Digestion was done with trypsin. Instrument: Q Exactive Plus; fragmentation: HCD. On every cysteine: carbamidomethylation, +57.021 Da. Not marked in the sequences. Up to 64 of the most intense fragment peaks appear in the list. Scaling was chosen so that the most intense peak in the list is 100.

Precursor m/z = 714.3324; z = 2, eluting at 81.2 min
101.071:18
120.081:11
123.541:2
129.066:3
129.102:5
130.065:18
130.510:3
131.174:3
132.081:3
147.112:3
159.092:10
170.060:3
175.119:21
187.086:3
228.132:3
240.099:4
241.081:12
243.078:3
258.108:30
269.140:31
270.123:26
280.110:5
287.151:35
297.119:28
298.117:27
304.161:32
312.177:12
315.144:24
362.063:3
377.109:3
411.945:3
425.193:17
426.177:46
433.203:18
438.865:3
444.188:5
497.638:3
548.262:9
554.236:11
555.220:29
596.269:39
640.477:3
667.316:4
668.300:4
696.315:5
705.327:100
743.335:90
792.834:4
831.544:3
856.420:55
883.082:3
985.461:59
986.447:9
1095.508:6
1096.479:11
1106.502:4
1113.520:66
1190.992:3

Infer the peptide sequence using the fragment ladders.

With m/z 714.3324 and charge 2+, the precursor has a neutral mass of 1426.650 Da.

y ions: C-terminus first, starting mass water plus a proton (19.018):
y1 175.119: +156.101 = R
y2 304.161: +129.042 = E
y3 433.203: +129.042 = E
y4 596.269: +163.066 = Y
y5 743.335: +147.066 = F
y6 856.420: +113.085 = L/I
y7 985.461: +129.041 = E
y8 1113.520: +128.059 = Q
Last y -> MH+ (whole peptide): 314.14 = possibly Q + W

That gives [314.14]QELFYEER; these steps do not settle the rest. Read L as L or I.

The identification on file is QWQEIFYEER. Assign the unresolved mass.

Gap 314.14 -> QW (314.138)
Calculated mass 1426.652 Da; observed 1426.650 Da.

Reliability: 99%
Ion assignments: [(175.119, "y1"), (304.161, "y2"), (433.203, "y3"), (596.269, "y4"), (743.335, "y5"), (856.420, "y6"), (985.461, "y7"), (1113.520, "y8"), (315.144, "b2"), (1095.508, "y8-H2O"), (548.262, "y8-H2O²⁺"), (298.117, "b2-NH3"), (425.193, "b3-H2O"), (426.177, "b3-NH3"), (554.236, "b4-H2O"), (555.220, "b4-NH3"), (667.316, "b5-H2O"), (668.300, "b5-NH3"), (1106.502, "b8-H2O"), (101.071, "a1"), (287.151, "a2"), (705.327, "prec-H2O²⁺"), (240.099, "int(QE-H2O)"), (258.108, "int(QE)"), (444.188, "int(WQE)"), (120.081, "imm. F"), (159.092, "imm. W")]